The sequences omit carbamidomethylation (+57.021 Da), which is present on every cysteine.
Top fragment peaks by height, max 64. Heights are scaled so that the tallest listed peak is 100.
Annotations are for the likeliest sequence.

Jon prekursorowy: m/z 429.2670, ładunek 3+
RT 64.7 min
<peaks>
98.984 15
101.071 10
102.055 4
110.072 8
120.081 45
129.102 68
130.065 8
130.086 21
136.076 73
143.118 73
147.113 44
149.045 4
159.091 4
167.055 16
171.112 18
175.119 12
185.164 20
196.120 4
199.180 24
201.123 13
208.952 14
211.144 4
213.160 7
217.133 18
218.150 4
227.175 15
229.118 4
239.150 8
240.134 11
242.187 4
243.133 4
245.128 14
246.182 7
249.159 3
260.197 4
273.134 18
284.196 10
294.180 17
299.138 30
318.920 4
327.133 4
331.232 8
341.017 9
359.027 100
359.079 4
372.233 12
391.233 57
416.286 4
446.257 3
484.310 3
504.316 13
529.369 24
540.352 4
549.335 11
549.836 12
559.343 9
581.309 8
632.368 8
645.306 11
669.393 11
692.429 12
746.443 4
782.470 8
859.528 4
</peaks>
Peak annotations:
  147.113 y1 +K
  294.180 y2 +F
  391.233 y3 +P
  196.120 y3(2+)
  504.316 y4 +I
  746.443 y6 +EI
  859.528 y7 +L
  171.112 b2 +GL
  540.352 b5 +QKL
  669.393 b6 +E
  782.470 b7 +I
  129.102 y1-18
  130.086 y1-17
  549.335 y9-18(2+)
  549.836 y9-17(2+)
  143.118 a2
  484.310 internal KLEI
  101.071 Q immonium
  102.055 E immonium
  120.081 F immonium
Peptide: GLQKLEIIPFK
How sure: very high
Alternatives: none
Elemental formula: C62H104N14O15
Theoretical neutral mass: 1284.7806 Da
Share of listed intensity explained: 42%
Bonds covered: 8 of 10
From protein: Uncharacterized protein (100115439, A0A7M7M7Q0)
Position in protein: 612-622
Organism: Nasonia vitripennis
Neutral mass: 1284.779 Da

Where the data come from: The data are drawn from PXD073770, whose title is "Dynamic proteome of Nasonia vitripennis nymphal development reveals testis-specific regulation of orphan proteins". The sample under study is from Nasonia vitripennis. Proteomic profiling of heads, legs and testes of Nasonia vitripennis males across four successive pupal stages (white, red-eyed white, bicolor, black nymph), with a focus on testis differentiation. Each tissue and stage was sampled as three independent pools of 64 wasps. The protein sample was treated with trypsin for digestion. The measurements were made on Q Exactive HF.